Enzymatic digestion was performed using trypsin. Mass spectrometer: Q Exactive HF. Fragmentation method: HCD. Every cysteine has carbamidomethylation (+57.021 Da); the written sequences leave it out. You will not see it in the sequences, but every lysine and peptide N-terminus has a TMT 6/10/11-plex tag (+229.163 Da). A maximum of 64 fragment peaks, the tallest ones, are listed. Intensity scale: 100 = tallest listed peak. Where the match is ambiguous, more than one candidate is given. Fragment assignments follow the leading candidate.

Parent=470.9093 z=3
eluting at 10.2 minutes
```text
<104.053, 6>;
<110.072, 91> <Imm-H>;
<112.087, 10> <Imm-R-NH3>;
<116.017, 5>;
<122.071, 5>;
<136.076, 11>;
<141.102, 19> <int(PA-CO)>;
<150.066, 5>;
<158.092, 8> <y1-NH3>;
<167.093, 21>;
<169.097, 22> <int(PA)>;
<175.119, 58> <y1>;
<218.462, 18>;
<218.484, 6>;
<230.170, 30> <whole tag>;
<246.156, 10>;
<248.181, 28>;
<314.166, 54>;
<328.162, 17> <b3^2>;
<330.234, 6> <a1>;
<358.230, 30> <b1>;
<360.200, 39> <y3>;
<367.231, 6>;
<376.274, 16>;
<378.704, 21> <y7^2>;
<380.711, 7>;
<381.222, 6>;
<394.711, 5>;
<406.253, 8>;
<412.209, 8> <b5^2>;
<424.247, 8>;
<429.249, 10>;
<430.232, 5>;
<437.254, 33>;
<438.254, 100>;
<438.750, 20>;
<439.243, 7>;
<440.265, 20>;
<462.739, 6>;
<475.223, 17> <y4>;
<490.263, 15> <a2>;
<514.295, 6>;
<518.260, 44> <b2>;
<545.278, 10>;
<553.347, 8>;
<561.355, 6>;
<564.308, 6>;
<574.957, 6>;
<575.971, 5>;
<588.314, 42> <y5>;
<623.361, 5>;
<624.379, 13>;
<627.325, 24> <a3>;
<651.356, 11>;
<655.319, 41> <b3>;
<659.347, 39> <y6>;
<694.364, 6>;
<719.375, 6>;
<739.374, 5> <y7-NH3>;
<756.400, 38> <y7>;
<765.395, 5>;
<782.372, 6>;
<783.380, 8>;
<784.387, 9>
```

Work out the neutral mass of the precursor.
1409.706 Da = 3 × (m/z − 1.00728).

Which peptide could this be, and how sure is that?
QCHPALDGQR (firm, 99%)
Probably co-isolated: HFHHALPPAR, charge 3, m/z 471.27; its peaks: y2 246.156, y4 440.265, b2 514.295, y5 553.347, y6 624.379, b3 651.356